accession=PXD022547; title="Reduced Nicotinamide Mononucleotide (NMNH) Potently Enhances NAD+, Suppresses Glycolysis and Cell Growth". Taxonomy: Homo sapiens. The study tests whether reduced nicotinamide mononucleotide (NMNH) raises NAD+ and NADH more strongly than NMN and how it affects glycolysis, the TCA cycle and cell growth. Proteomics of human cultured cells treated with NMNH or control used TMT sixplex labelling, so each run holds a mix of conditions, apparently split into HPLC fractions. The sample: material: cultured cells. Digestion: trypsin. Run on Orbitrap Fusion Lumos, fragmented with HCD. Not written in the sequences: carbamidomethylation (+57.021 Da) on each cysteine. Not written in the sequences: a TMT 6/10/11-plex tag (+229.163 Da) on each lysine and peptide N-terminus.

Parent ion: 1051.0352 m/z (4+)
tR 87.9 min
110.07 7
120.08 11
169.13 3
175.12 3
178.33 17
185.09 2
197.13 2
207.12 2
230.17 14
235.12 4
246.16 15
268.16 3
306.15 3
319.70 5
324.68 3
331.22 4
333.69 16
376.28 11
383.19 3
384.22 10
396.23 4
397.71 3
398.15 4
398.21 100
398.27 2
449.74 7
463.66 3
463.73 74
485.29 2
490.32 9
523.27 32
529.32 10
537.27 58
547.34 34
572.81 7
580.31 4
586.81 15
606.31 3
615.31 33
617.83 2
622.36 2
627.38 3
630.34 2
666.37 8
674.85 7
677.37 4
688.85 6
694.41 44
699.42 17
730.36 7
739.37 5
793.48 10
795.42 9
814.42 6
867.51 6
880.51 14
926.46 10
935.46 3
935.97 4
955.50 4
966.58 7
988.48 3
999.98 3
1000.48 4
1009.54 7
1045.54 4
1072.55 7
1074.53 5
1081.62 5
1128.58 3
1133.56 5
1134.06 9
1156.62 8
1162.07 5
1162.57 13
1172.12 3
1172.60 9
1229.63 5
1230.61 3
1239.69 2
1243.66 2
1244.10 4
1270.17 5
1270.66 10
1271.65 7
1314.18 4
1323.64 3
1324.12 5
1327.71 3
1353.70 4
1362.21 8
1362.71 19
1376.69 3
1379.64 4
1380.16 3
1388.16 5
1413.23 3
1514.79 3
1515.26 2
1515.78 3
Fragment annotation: 376.28 is y1 +K; 490.32 is y2 +N; 547.34 is y3 +G; 694.41 is y4 +F; 793.48 is y5 +V; 880.51 is y6 +S; 1009.54 is y7 +E; 1156.62 is y8 +F; 1271.65 is y9 +D; 955.50 is y16^2; 1072.55 is y18^2 +PH; 1270.17 is y22^2; 1362.21 is y24^2 +PS; 331.22 is b1 +T; 529.32 is b3 +PT; 666.37 is b4 +H; 333.69 is b4^2; 795.42 is b5 +E; 398.21 is b5^2; 926.46 is b6 +M; 463.73 is b6^2; 537.27 is b7^2 +F; 1172.60 is b8 +V; 586.81 is b8^2; 1229.63 is b9 +G; 615.31 is b9^2; 1376.69 is b10 +F; 688.85 is b10^2; 739.37 is b11^2 +T; 1353.70 is y10-17; 324.68 is b4-18^2; 606.31 is b9-18^2; 730.36 is b11-18^2; 169.13 is internal PV-28; 185.09 is internal PS; 197.13 is internal PV; 207.12 is internal PH-28; 235.12 is internal PH; 306.15 is internal GFT; 383.19 is internal TPSP; 396.23 is internal PVAQ; 580.31 is internal PSPVAQ; 630.34 is internal PVAQPH; 110.07 is imm. H; 120.08 is imm. F; 230.17 is tag ion; 1270.66 is y22^2 13C; 1362.71 is y24^2 13C
Proposed sequence: TPTHEMFVGFTPSPVAQPHPSAGLNVDFESVFGNK isolated at M+1
Confidence in the match: 85%
PTMs: only the fixed ones
Calculated mass: 4199.1192 Da
Explained intensity: 69%
Cleavages seen: 22 of 34
Protein's organism: Homo sapiens
Measured neutral mass: 4200.112 Da (M+1 peak)
Stretches of unproven order: P2-T3, P12-S13, P14-Q17, P18-H19, P20-V26